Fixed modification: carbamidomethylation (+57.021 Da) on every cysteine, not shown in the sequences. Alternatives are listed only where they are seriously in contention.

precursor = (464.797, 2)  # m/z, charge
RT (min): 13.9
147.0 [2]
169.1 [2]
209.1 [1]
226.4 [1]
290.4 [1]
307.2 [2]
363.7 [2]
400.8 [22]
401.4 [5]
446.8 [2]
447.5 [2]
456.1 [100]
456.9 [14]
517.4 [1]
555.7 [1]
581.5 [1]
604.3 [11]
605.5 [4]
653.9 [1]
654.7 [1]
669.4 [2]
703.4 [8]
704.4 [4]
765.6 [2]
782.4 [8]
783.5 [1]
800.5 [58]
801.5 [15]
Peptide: KPVSSLGIK
Confidence: secure
Other candidates: none close
Mods: none
Chemical formula: C42H77N11O12
Intensity explained: 87%
Organism: Lactiplantibacillus plantarum
Observed mass: 927.579 Da
Stretches of unproven order: S4-G7
Peak identities:
ion	m/z
p-18^2	456.1
y8	800.5
y8^2	400.8
y8+i	801.5
y6	604.3
b8	782.4
y7	703.4
y6+i	605.5
y7+i	704.4
y1	147.0
b8-17	765.6
b7	669.4
b3-18	307.2
b2-17	209.1

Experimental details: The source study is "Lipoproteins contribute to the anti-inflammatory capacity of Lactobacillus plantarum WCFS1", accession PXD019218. The analysed material came from Lactiplantibacillus plantarum WCFS1. Conditions of this sample: strain: WCFS1; material: culture supernatant proteins; medium: chemically defined medium; extract: TCA precipitation, SDS-PAGE gel slices; genotype: lgt deletion mutant; fraction: gel slice 5. Peptides were generated by digestion with trypsin. Fragment spectra were generated by CID and measured on LTQ Orbitrap. Fragment m/z values are accurate only to about 0.5.